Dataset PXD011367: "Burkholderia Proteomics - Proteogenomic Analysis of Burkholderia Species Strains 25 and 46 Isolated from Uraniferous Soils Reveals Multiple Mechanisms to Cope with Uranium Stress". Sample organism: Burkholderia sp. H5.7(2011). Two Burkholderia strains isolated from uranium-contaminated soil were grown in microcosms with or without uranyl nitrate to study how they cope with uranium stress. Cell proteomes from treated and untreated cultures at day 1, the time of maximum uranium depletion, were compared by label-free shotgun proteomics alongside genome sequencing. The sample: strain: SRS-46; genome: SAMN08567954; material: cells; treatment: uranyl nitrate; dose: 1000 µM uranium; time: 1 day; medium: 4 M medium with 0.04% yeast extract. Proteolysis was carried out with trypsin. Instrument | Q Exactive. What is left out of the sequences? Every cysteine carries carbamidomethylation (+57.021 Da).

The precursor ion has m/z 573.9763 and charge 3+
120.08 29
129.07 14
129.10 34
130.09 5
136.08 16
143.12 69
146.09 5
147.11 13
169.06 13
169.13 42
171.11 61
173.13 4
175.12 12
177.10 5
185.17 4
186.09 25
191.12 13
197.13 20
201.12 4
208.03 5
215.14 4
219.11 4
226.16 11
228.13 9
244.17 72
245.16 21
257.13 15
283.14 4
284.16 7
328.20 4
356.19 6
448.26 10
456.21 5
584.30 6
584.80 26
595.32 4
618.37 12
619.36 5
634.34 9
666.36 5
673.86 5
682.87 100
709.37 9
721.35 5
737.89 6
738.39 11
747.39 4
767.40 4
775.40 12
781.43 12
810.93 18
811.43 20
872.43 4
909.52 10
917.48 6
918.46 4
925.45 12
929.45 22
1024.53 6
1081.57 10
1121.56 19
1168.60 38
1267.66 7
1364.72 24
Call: VAGQPVSGDKYGIGFPK
Certainty: 99%
Not ruled out: none
Elemental formula: C79H122N20O23
Precursor mass error: +4.6 ppm
Share of listed intensity explained: 80%
Backbone bonds with an ion: 13 of 16
Precursor neutral mass: 1718.907 Da
Order not fixed by the main ion series: G8-D9, G12-I13, G14-F15
Annotated peaks: 120.08 [immonium F], 129.07 [int. AG], 129.10 [y1-H2O], 130.09 [y1-NH3], 136.08 [immonium Y], 143.12 [a2], 147.11 [y1], 169.13 [int. PV-CO], 171.11 [b2], 186.09 [int. GQ], 197.13 [int. PV], 226.16 [y2-H2O], 228.13 [b3], 244.17 [y2], 257.13 [int. AGQ], 283.14 [int. GQP], 284.16 [int. PVS], 328.20 [a4], 356.19 [b4], 448.26 [y4], 456.21 [int. PVSGD], 584.30 [int. PVSGDK], 584.80 [y11²⁺], 618.37 [y6], 634.34 [y12²⁺], 673.86 [y13-H2O²⁺], 682.87 [y13²⁺], 737.89 [y14-H2O²⁺], 738.39 [y14-NH3²⁺], 775.40 [y15²⁺], 781.43 [y7], 810.93 [y16²⁺], 811.43 [y16²⁺ M+1], 909.52 [y8], 1081.57 [y10], 1168.60 [y11], 1267.66 [y12], 1364.72 [y13]